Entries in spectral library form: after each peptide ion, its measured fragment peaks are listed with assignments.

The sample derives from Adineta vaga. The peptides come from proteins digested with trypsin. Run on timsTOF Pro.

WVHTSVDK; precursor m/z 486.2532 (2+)
241.133 [102]
258.160 [167] (a(2))
262.138 [103] (y(2))
286.157 [59] (b(2))
334.674 [61] (y(6)-H2O 2+)
338.184 [70] (int(VHT))
343.678 [255] (y(6) 2+)
379.216 [60]
393.212 [73] (y(7) 2+)
397.220 [56]
399.233 [45]
403.191 [73]
405.205 [49] (b(3)-H2O)
407.202 [156]
423.215 [207] (b(3))
425.215 [104] (int(VHTS))
442.277 [66]
448.241 [217] (y(4))
456.257 [44]
468.732 [68]
469.755 [48]
470.272 [100]
477.738 [291] (p-NH3 2+)
478.271 [418]
479.233 [72]
506.260 [46]
507.236 [75]
522.229 [109]
524.264 [54] (b(4))
531.283 [67] (y(5)-H2O)
540.244 [260]
549.289 [488] (y(5))
555.364 [103]
558.255 [120]
559.275 [53]
574.331 [142]
576.257 [49]
583.358 [147]
593.283 [44] (b(5)-H2O)
594.267 [129]
639.307 [76]
650.323 [63]
656.410 [56]
665.345 [123]
667.384 [48]
668.335 [233] (y(6)-H2O)
675.326 [48]
684.403 [91]
686.345 [999] (y(6))
692.351 [65] (b(6)-H2O)
693.340 [80]
703.372 [176]
767.405 [65] (y(7)-H2O)
770.452 [68]
785.415 [357] (y(7))
798.446 [108]
799.439 [66]
807.374 [47] (b(7)-H2O)
808.361 [198]
816.457 [227]
823.393 [69]
825.392 [125] (b(7))
900.403 [78]
913.512 [59]
Posterior probability: 99%

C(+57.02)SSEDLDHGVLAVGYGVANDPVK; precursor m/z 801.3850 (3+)
276.169 [67]
343.236 [155] (y(3))
344.185 [126]
430.175 [62]
458.262 [82] (y(4))
481.753 [98] (y(9) 2+)
501.187 [199] (b(9) 2+)
522.261 [53]
535.250 [50]
536.721 [187]
542.215 [70]
550.723 [465] (b(10) 2+)
564.305 [75]
565.306 [76]
572.305 [96] (y(5))
579.170 [53] (b(5))
593.271 [72]
598.259 [97] (b(11)-H2O 2+)
607.263 [406] (b(11) 2+)
620.269 [92]
628.780 [87]
629.283 [91]
633.777 [131] (b(12)-H2O 2+)
642.781 [249] (b(12) 2+)
643.284 [260] (b(12) 2+ M+1)
643.342 [517] (y(6))
645.877 [72]
653.327 [48]
654.373 [134]
683.313 [88] (b(13)-H2O 2+)
692.256 [57] (b(6))
692.813 [79]
695.853 [102]
697.348 [57]
712.321 [50]
721.311 [50]
742.409 [178] (y(7))
766.333 [72]
782.416 [62]
788.428 [95]
791.425 [90]
799.433 [999] (y(8))
803.392 [112]
803.428 [57]
853.366 [47]
856.443 [52]
918.481 [101]
962.495 [283] (y(9))
1001.366 [146] (b(9))
1006.555 [65]
1019.513 [663] (y(10))
1053.493 [71]
1078.040 [160] (y(21) 2+)
1083.416 [49]
1100.433 [187] (b(10))
1118.584 [224] (y(11))
1121.550 [70] (y(22) 2+)
1122.060 [115] (y(22) 2+ M+1)
1127.614 [157]
1128.606 [238]
1170.687 [50]
1189.623 [82] (y(12))
1214.532 [87]
1284.552 [123] (b(12))
Posterior probability: 99%

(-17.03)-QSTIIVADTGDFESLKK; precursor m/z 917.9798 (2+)
254.114 [26]
275.208 [38] (y(2))
300.120 [18] (b(3))
312.132 [15]
349.186 [37]
367.199 [97]
377.179 [19]
385.210 [312] (a(4))
395.194 [180] (b(4)-H2O)
413.204 [895] (b(4))
424.153 [15]
461.235 [14]
475.324 [113] (y(4))
498.293 [161] (a(5))
526.189 [21]
526.289 [999] (b(5))
571.293 [16]
596.792 [17] (y(11)-H2O 2+)
597.363 [69] (a(6))
604.368 [36] (y(5))
605.807 [32] (y(11) 2+)
607.344 [17] (b(6)-H2O)
620.236 [19]
625.357 [564] (b(6))
646.337 [20] (y(12)-H2O 2+)
655.338 [202] (y(12) 2+)
696.391 [96] (b(7))
705.332 [18]
708.286 [17]
711.878 [177] (y(13) 2+)
718.266 [15]
749.407 [16]
749.896 [71]
751.437 [178] (y(6))
768.419 [38] (y(14) 2+)
798.939 [18]
811.421 [27] (b(8))
818.942 [28] (y(15) 2+)
829.336 [23]
836.347 [26]
847.353 [16]
848.346 [21]
862.459 [15] (y(16) 2+)
865.363 [25]
866.463 [65] (y(7))
890.971 [17]
908.973 [62] (p-H2O 2+)
909.468 [84] (p-NH3 2+)
912.468 [42] (b(9))
919.836 [16]
920.022 [21]
923.487 [194] (y(8))
924.463 [15]
936.388 [15]
1024.533 [163] (y(9))
1064.486 [18]
1139.558 [238] (y(10))
1140.507 [24]
1192.582 [27] (y(11)-H2O)
1210.592 [500] (y(11))
1293.660 [19]
1309.668 [300] (y(12))
1422.750 [59] (y(13))
1424.760 [54]
Posterior probability: 99%

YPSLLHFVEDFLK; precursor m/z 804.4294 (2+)
260.196 [55] (y(2))
261.122 [143] (b(2))
280.167 [99] (int(PSL-H2O))
298.177 [222] (int(PSL))
330.146 [162] (b(3)-H2O)
348.156 [248] (b(3))
383.266 [64]
407.265 [261] (y(3))
411.261 [113] (int(PSLL))
414.180 [91]
415.235 [100]
433.245 [203] (a(4))
443.232 [171] (b(4)-H2O)
461.241 [256] (b(4))
480.285 [52]
508.279 [47]
513.246 [91] (int(HFVE))
519.771 [113]
526.286 [133]
544.325 [325]
546.328 [283] (a(5))
574.327 [208] (b(5))
576.301 [49]
601.299 [270] (b(10) 2+)
628.273 [57]
630.855 [84] (y(10) 2+)
655.348 [58]
660.832 [57]
661.350 [60]
665.865 [81]
673.366 [428]
674.833 [218] (b(11) 2+)
675.336 [239] (b(11) 2+ M+1)
689.354 [219]
713.893 [85] (y(12)-H2O 2+)
722.897 [933] (y(12) 2+)
723.398 [999] (y(12) 2+ M+1)
731.374 [103] (b(12) 2+)
731.877 [153] (b(12) 2+ M+1)
741.357 [128]
772.437 [300]
773.403 [97]
774.432 [80]
775.343 [181]
787.416 [48]
795.427 [126] (p-H2O 2+)
795.928 [176] (p-H2O 2+ M+1)
796.419 [71]
808.416 [91]
836.422 [60]
860.435 [48]
888.425 [208]
901.466 [70]
919.504 [392]
936.492 [50]
941.466 [65]
1001.512 [98]
1034.530 [592] (y(8))
1064.531 [105]
1088.543 [65]
1147.613 [415] (y(9))
1201.591 [70] (b(10))
1260.698 [143] (y(10))
1347.729 [209] (y(11))
Posterior probability: 99%